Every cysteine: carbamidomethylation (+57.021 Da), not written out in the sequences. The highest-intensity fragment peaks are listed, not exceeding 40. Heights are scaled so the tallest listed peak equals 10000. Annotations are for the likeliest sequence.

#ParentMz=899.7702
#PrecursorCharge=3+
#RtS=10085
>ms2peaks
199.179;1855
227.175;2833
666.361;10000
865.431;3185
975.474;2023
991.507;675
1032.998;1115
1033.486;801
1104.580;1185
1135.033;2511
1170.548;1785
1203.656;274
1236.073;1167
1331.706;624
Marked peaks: y11 at 1331.706 | y11++ at 666.361 | y15++ at 865.431 | y17++ +GY at 975.474 | y20++ +GFD at 1135.033 | y21++ +A at 1170.548 | y22++ +M at 1236.073 | b2 +IL at 227.175 | a2 at 199.179
What it could be:
1) ILMAGFDGYPGEDPRNADTNKLFR - probable, 90%
Modified residues: none
Chemical formula: C119H181N33O37S
Theoretical neutral mass: 2696.3017 Da
From protein: Aldolase/synthase (PP_1791, Q88LY5)
Location: 480-503
Protein's organism: Pseudomonas putida
Measured neutral mass: 2696.289 Da
Order not fixed by the main ion series: G5-D7, G8-Y9, P10-D13, P14-R24

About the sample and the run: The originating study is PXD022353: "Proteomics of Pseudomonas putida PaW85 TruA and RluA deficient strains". Source species: Pseudomonas putida KT2440. Proteolysis was carried out with trypsin. Spectra were acquired on LTQ Orbitrap XL.